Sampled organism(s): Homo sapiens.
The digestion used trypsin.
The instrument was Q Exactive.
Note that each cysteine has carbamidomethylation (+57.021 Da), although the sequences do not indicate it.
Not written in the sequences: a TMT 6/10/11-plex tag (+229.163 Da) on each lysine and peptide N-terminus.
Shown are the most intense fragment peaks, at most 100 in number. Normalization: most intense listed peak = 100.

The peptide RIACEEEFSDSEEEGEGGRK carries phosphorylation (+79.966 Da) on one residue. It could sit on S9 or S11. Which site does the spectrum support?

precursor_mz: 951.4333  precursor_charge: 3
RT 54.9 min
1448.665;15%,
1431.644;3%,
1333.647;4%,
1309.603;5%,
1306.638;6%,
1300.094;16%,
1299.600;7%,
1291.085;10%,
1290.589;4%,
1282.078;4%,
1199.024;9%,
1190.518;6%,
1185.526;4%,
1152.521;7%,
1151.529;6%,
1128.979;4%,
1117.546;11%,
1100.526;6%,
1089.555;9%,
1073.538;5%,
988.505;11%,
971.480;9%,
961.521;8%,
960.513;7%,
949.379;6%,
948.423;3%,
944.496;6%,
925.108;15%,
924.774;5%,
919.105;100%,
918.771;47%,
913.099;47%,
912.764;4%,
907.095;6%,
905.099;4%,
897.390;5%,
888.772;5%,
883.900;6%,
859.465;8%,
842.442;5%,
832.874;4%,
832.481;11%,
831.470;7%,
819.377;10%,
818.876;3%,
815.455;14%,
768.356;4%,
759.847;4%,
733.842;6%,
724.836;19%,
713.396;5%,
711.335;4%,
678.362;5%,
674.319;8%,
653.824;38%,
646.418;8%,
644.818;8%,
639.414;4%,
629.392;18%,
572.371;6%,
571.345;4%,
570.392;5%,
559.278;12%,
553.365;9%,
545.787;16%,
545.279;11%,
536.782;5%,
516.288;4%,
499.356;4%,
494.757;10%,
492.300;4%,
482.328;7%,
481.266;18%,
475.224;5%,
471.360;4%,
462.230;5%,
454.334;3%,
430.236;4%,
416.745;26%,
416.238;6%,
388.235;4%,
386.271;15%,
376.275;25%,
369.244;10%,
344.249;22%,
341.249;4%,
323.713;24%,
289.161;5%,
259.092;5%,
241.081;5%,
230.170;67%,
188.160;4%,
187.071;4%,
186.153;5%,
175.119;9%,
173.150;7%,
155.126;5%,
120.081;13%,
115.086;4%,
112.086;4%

There is a fit between y10++ at 653.824, y11++ at 711.335 and y10+ at 1306.638 and S9, and none between y10++ at 653.824, y11++ at 711.335 and y10+ at 1306.638 and S11. S9 is the site: RIACEEEFS(ph)DSEEEGEGGRK.

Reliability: very high
Peak labels:
112.086  imm R-NH3
120.081  imm F
187.071  internal EG
230.170  whole tag
241.081  internal EE-H2O
259.092  internal EE
323.713  y4++
376.275  y1+
386.271  b1+
388.235  y5++
416.745  y6++
430.236  b5++
471.360  a2+
481.266  y7++
482.328  b2-NH3+
494.757  b6++
499.356  b2+
536.782  y8-H2O++
545.787  y8++
553.365  b3-NH3+
559.278  b7++
570.392  b3+
572.371  y3-NH3+
629.392  y4-NH3+
644.818  y10-H2O++
646.418  y4+
653.824  y10++
711.335  y11++
713.396  b4-NH3+
724.836  b10-H3PO4++
768.356  b11-H3PO4++
815.455  y6-NH3+
819.377  y13-H3PO4++
831.470  a5+
832.481  y6+
832.874  b12-H3PO4++
842.442  b5-NH3+
859.465  b5+
883.900  y14-H3PO4++
897.390  b13-H3PO4++
918.771  parent-H3PO4+++
919.105  parent-H3PO4+++ isotope
944.496  y7-NH3+
948.423  y15-H3PO4++
960.513  a6+
961.521  y7+
971.480  b6-NH3+
988.505  b6+
1073.538  y8-NH3+
1089.555  a7+
1100.526  b7-NH3+
1117.546  b7+
1306.638  y10+
1333.647  b9-H3PO4+
1448.665  b10-H3PO4+